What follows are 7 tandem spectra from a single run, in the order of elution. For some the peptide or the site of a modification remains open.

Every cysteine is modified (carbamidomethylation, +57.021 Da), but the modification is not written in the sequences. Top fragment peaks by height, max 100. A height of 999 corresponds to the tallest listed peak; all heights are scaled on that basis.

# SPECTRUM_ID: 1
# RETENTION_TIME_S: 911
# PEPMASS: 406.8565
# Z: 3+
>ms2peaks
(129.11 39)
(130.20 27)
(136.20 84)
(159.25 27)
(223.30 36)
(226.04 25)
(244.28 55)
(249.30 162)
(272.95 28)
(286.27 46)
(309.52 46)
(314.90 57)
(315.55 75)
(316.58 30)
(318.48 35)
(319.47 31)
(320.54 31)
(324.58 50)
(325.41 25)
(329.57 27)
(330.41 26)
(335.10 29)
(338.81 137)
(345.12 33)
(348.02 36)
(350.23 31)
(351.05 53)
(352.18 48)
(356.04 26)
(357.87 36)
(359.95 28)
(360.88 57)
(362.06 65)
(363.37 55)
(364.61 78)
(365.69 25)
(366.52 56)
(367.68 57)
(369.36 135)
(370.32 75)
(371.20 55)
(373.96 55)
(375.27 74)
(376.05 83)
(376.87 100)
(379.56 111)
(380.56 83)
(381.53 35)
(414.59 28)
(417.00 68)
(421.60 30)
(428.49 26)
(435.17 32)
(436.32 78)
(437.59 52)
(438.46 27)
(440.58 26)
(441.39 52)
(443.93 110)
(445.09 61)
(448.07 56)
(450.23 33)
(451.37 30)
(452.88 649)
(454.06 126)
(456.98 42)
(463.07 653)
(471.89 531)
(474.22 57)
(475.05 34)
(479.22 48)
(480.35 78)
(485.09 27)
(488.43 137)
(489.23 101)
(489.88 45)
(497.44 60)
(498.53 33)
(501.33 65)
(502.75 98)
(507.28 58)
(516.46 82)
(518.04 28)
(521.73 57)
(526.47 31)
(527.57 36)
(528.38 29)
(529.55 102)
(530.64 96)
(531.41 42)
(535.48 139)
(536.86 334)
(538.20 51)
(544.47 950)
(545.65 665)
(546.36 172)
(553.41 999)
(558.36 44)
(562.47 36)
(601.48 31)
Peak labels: 136.20 [immonium Y], 249.30 [a2], 369.36 [y9+++], 379.56 [y6++ or b6++], 443.93 [b7-H2O++], 452.88 [b7++], 471.89 [y8++], 488.43 [b8++], 536.86 [b9++], 553.41 [y9++]
ID: LYKGQEFAPK with a calcium ion in place of two protons (+37.947 Da); the site is not settled (confidence 0.75) or something unlisted (confidence 0.25)
Measured neutral mass: 1217.548 Da

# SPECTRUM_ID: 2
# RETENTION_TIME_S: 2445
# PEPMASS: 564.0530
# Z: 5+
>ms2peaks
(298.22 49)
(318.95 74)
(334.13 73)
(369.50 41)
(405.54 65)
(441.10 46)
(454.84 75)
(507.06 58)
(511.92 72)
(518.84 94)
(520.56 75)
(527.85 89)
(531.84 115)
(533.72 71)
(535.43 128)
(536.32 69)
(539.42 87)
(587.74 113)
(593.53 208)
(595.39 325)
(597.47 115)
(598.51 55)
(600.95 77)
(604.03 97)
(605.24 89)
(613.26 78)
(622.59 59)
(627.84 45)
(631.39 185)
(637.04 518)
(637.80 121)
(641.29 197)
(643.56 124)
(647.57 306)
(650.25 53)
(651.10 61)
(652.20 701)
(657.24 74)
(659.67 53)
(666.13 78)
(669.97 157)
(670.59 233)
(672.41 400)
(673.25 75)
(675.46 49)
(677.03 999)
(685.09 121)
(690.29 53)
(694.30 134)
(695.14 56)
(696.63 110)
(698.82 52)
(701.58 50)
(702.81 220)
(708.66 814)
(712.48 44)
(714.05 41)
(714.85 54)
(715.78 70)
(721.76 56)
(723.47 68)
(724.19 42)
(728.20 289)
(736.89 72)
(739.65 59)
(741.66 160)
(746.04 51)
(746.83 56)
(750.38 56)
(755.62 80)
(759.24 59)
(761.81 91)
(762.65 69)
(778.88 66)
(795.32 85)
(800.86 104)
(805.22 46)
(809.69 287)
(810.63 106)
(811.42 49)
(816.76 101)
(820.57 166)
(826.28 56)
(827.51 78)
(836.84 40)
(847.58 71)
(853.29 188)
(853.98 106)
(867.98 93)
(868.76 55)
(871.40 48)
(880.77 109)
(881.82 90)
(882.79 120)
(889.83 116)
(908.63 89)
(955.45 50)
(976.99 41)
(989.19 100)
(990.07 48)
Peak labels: 535.43 [y4], 593.53 [y14+++], 595.39 [b5], 637.04 [y15+++], 694.30 [b6], 695.14 [b6 isotope], 708.66 [y17+++], 741.66 [y18+++], 809.69 [y13++ or b7], 889.83 [y14++], 908.63 [b8]
ID: LVRPEVDVMCTAFHDNEETFLKK with a calcium ion in place of two protons (+37.947 Da) (unlocalised) (confidence 0.90)
Measured neutral mass: 2815.229 Da

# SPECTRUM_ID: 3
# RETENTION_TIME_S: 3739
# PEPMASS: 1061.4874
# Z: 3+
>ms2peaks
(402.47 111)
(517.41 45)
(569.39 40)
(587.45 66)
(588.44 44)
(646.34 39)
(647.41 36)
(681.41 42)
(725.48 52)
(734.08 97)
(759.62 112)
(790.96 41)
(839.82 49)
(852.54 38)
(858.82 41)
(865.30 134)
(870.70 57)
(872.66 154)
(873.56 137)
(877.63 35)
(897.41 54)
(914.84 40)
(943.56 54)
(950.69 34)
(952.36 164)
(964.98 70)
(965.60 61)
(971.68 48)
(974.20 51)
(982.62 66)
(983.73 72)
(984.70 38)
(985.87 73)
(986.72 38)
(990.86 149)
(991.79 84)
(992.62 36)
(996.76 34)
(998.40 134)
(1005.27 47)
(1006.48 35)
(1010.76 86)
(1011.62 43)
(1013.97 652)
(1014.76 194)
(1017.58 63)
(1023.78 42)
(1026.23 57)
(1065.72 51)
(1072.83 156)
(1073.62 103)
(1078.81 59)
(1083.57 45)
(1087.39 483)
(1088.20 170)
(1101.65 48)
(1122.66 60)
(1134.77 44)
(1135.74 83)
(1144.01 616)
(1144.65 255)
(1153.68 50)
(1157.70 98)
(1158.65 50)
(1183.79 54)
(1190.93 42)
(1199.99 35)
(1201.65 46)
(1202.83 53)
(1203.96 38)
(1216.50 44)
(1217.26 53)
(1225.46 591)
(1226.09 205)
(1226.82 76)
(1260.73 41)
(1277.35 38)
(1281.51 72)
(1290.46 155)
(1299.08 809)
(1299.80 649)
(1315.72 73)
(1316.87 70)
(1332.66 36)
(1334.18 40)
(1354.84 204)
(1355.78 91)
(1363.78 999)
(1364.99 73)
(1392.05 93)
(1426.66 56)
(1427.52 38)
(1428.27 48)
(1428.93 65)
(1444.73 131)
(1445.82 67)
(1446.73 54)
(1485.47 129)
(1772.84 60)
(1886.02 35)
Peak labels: 402.47 [y3], 517.41 [y4], 569.39 [b5-H2O], 587.45 [b5], 734.08 [y12++], 759.62 [y6], 865.30 [y14++], 872.66 [y7], 914.84 [y15++], 985.87 [y8], 986.72 [y8 isotope], 1010.76 [b8], 1011.62 [b8 isotope], 1013.97 [y17++], 1072.83 [y9], 1087.39 [y18++], 1144.01 [y19++], 1157.70 [b9], 1158.65 [b9 isotope], 1183.79 [y10-H2O], 1225.46 [y20++], 1299.08 [y21++], 1315.72 [y11], 1316.87 [y11 isotope]
ID: DVDKEFYLFPTVFDENESLLLEDNIR and a sodium ion in place of a proton (+21.982 Da), position not fixed by the fragments (confidence 0.90)
Measured neutral mass: 3181.440 Da

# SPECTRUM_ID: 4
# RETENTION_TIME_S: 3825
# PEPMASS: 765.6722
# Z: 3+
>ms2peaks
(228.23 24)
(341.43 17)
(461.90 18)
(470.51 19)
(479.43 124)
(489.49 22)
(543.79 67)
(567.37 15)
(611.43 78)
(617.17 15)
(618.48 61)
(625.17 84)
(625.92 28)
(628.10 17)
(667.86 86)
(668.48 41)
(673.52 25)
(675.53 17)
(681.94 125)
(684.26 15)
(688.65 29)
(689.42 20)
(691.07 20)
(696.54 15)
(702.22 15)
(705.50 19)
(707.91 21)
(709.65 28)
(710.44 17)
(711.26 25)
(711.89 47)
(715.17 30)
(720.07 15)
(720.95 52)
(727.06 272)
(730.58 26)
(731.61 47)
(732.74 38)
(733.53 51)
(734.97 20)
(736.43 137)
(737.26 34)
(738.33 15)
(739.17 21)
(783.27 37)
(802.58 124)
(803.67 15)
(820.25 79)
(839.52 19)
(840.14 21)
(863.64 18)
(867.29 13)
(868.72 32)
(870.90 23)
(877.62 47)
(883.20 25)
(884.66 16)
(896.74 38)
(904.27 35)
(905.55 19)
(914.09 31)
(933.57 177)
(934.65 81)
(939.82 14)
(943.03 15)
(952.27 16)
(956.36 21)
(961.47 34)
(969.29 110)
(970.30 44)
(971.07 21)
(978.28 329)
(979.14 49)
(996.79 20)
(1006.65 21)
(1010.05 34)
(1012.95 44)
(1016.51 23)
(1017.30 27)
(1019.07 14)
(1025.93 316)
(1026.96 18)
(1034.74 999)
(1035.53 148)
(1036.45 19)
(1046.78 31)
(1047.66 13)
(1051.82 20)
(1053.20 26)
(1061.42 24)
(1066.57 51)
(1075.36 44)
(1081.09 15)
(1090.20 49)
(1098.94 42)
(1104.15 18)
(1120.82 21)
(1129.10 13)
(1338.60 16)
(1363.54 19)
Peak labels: 228.23 [b2], 489.49 [y4], 543.79 [b9++], 618.48 [y5], 625.17 [b10++], 681.94 [b11++], 731.61 [y6], 802.58 [y7], 803.67 [y7 isotope], 820.25 [y13++], 877.62 [y14++], 933.57 [y8], 969.29 [y16-H2O++], 978.28 [y16++], 1025.93 [y17-H2O++ or y17-NH3++], 1034.74 [y17++], 1046.78 [y9], 1047.66 [y9 isotope]
ID: VQLSNDFDEYIMAIEQTIK + a calcium ion in place of two protons (+37.947 Da) (site open) (confidence 0.90)
Measured neutral mass: 2293.995 Da

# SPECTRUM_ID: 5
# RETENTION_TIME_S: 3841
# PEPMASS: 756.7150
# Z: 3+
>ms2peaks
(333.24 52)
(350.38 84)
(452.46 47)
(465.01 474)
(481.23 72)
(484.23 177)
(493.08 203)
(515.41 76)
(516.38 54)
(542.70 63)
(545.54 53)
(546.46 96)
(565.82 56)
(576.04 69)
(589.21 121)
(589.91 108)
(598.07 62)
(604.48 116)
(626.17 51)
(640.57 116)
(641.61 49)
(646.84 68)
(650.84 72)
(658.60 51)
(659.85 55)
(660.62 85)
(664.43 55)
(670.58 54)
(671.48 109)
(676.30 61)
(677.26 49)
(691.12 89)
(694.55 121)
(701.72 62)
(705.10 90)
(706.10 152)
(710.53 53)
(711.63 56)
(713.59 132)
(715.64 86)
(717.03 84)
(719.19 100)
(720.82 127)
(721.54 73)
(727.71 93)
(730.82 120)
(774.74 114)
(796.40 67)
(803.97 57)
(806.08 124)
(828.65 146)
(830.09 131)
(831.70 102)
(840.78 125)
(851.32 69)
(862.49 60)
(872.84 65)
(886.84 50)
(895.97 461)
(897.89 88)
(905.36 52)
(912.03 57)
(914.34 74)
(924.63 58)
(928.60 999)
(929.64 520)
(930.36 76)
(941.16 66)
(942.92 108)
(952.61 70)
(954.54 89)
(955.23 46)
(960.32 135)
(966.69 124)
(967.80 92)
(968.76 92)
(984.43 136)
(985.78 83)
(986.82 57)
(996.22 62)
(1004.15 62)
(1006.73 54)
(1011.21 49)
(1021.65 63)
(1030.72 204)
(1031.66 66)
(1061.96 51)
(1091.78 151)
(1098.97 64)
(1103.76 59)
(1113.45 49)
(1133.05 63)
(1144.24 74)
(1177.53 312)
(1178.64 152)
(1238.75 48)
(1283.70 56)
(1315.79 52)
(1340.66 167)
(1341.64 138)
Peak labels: none made
ID: unidentified
Measured neutral mass: 2267.123 Da

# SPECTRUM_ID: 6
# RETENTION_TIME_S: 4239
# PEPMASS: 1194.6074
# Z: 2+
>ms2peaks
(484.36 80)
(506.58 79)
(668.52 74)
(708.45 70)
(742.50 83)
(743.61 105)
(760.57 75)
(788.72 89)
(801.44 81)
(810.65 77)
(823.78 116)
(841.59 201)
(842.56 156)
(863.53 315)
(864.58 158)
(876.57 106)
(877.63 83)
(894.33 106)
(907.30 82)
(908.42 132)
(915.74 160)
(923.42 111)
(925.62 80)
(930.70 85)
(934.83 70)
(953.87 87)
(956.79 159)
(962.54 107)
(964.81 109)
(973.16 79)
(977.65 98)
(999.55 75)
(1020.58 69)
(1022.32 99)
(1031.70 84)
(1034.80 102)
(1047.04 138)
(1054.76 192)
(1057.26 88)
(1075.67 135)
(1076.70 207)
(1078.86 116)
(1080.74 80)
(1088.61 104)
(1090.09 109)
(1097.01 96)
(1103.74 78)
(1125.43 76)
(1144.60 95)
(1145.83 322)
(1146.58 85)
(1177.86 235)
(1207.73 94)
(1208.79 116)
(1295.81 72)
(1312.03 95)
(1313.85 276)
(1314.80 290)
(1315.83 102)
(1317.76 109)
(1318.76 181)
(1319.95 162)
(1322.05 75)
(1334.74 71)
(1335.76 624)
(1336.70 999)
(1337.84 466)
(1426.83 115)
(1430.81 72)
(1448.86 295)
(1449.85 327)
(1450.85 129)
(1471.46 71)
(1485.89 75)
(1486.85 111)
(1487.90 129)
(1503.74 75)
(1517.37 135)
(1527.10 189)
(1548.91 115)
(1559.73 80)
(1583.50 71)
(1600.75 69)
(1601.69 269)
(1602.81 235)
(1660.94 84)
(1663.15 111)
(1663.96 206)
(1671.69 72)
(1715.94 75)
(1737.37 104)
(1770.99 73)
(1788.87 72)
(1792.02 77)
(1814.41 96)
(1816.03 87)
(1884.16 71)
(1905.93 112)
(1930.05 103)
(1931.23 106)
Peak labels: 484.36 [b5], 708.45 [b7-H2O], 788.72 [y7], 863.53 [b8], 864.58 [b8 isotope], 962.54 [b9], 1075.67 [b10], 1097.01 [y20++], 1103.74 [y10], 1295.81 [y12-H2O], 1313.85 [y12], 1426.83 [y13], 1485.89 [b14], 1600.75 [b15], 1663.15 [y15], 1792.02 [y16]
ID: VPTADLEDVLPLAEDITNILSK and a sodium ion in place of a proton (+21.982 Da), position not fixed by the fragments (confidence 0.40) or something unlisted (confidence 0.60)
Measured neutral mass: 2387.200 Da

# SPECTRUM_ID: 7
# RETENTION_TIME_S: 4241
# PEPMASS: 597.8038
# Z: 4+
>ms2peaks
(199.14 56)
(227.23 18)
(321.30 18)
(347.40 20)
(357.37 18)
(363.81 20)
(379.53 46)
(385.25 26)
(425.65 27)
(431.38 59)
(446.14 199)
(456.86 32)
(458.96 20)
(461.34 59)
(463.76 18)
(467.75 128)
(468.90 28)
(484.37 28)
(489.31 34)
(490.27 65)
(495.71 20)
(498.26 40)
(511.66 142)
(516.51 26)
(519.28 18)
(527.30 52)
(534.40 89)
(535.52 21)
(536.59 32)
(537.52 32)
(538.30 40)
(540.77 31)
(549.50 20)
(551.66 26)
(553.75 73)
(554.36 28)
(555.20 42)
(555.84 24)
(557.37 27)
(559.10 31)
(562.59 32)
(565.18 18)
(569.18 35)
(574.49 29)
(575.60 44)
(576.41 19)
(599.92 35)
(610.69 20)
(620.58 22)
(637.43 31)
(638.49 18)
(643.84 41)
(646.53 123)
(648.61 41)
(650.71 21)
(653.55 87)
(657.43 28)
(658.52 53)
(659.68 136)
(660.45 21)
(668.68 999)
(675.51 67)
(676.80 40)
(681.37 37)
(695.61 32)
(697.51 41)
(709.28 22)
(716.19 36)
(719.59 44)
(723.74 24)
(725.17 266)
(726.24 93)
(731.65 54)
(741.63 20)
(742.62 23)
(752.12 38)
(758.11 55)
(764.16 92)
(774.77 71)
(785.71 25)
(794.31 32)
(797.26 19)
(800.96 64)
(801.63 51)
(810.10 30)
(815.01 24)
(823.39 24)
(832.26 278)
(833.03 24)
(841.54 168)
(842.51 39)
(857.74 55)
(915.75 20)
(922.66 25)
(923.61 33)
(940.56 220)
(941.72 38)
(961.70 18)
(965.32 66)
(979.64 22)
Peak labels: 484.37 [b5], 574.49 [y5], 668.68 [y12++], 675.51 [y6], 725.17 [y13++], 832.26 [y15++], 841.54 [b8], 842.51 [b8 isotope], 940.56 [b9], 941.72 [b9 isotope]
ID: VPTADLEDVLPLAEDITNILSK plus a sodium ion in place of a proton (+21.982 Da), site not determined (confidence 0.40) or something unlisted (confidence 0.60)
Measured neutral mass: 2387.186 Da

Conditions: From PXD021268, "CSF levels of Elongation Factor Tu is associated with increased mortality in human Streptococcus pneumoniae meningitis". The sample originates from Homo sapiens. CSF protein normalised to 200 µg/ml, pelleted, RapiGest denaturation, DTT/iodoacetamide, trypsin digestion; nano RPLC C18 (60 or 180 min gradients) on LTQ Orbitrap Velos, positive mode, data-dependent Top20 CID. Conditions of this sample: material: cerebrospinal fluid; clinical group: pneumococcal meningitis; time: hospital admission, before antibiotics. The digesting enzyme was trypsin. Acquired with CID fragmentation. MS2 resolution: low (0.5 m/z tolerance).